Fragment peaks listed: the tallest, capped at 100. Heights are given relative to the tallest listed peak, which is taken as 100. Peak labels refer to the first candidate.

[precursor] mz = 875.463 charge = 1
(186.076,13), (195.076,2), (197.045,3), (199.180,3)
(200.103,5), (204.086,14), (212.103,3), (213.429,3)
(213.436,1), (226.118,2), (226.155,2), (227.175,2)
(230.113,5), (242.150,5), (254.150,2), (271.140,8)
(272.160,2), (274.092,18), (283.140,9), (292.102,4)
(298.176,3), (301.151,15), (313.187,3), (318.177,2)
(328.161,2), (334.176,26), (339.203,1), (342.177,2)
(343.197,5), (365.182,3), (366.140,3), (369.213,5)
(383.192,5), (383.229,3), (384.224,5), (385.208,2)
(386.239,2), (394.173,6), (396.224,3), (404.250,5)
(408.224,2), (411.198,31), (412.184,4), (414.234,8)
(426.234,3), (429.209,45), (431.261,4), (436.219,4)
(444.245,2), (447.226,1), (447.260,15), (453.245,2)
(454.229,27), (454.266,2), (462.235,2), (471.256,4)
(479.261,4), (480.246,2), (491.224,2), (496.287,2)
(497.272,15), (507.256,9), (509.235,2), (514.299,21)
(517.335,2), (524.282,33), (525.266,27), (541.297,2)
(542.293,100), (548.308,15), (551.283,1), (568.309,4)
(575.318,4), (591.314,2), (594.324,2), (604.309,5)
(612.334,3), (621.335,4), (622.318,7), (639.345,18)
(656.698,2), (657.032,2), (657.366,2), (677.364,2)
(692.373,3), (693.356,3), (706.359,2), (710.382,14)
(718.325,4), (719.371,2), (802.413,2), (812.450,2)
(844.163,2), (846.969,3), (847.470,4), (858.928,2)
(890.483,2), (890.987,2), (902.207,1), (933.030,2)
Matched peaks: 200.103 int AQ; 230.113 b3; 242.150 int QI; 271.140 int AAQ; 283.140 b4-H2O; 301.151 b4; 313.187 int AQI; 334.176 y3; 339.203 int QIP; 342.177 int AAAQ; 384.224 int AAQI; 411.198 b5-H2O; 412.184 b5-NH3; 429.209 b5; 447.260 y4; 514.299 a6; 524.282 b6-H2O; 525.266 b6-NH3; 542.293 b6; 575.318 y5; 621.335 b7-H2O; 622.318 b7-NH3; 639.345 b7; 692.373 b8-H2O; 693.356 b8-NH3; 710.382 b8
Call: SAAAQIPAF
Chance of being right: 99%
Mods: none; Theoretical neutral mass: 874.4549 Da; Observed mass: 874.456 Da

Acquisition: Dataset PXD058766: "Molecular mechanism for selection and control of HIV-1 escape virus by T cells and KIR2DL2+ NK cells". The study's record names Homo sapiens and Human immunodeficiency virus 1. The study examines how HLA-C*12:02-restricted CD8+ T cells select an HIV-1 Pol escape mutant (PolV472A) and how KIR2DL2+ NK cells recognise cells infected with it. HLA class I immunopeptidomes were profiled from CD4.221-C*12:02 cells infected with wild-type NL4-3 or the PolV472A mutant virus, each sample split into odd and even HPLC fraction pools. Recorded for this sample: strain: CD4.221-C*12:02; material: B lymphoblastoid cells; treatment: HIV-1 NL4-3 PolV472A infection; genotype: virus Pol V472A mutant; time: 3 days post infection; extract: HLA class I peptides (W6/32 immunoprecipitation); fraction: even fraction pool. The workflow contained no protease digestion step. Data were collected on Q Exactive HF.